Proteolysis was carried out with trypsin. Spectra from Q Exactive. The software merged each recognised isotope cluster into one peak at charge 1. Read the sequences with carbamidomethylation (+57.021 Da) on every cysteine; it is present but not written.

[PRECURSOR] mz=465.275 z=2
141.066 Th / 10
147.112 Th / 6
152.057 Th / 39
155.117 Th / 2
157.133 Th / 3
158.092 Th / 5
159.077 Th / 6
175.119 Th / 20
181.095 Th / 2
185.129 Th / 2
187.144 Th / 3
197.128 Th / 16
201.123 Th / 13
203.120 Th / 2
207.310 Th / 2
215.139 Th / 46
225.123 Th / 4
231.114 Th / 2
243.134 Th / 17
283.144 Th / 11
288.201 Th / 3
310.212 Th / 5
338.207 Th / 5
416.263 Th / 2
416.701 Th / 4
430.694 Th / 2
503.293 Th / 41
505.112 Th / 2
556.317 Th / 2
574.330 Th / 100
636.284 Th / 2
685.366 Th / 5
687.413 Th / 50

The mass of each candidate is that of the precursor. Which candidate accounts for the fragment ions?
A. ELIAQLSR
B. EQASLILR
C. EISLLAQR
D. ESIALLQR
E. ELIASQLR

(E)

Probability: 99%
Peak labels: 175.12 is y(1) | 288.20 is y(2) | 416.26 is y(3) | 503.29 is y(4) | 574.33 is y(5) | 687.41 is y(6) | 243.13 is b(2) | 158.09 is y(1)-NH3 | 556.32 is y(5)-H2O | 225.12 is b(2)-H2O | 338.21 is b(3)-H2O | 215.14 is a(2) | 141.07 is AS-H2O internal | 157.13 is IA-CO internal | 159.08 is AS internal | 185.13 is IA internal